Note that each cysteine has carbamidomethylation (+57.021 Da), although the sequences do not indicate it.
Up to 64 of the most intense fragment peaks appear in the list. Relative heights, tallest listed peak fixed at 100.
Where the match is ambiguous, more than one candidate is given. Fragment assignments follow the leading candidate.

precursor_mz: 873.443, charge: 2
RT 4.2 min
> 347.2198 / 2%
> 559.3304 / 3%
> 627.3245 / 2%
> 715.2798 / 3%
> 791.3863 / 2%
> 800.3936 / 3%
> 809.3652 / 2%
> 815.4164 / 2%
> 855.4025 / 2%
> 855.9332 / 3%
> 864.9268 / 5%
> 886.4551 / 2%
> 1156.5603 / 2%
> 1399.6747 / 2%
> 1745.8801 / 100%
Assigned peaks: 627.3245 b5, 1156.5603 b10, 1399.6747 b12 +NE, 800.3936 b14^2 +TV, 886.4551 y8-NH3, 791.3863 b14-H2O^2, 864.9268 p-NH3^2, 1745.8801 p
Putative peptide: NRDIQSEQGKNETVK
Conf.: strong, 90%
Modifications: none
Molecular formula: C70H120N24O28
Matched intensity: 89%
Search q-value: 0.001

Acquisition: Recorded for this sample: organism: Schwanniomyces etchellsii; strain: CECT 11406; material: yeast cells. Enzymatic digestion was performed using trypsin. Data acquired on TripleTOF 6600+.